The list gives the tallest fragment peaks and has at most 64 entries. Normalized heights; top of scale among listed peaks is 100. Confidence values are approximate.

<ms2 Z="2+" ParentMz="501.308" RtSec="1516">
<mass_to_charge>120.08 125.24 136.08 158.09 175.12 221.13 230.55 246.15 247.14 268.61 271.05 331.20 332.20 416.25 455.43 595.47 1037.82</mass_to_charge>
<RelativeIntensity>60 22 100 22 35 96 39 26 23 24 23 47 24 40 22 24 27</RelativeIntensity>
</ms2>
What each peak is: 416.25 [b4]; 175.12 [y1]; 158.09 [y1-NH3]
Peptide: TKVSVAQLR, 0.40

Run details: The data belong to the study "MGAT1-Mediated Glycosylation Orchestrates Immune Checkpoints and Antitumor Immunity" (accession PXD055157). Organism(s): Homo sapiens. Conditions of this sample: strain: MDA-MB-468; material: cell lysate; extract: anti-Flag immunopurification, on-bead digest. Digestion: trypsin. Fragment spectra were generated by HCD and measured on Q Exactive Plus.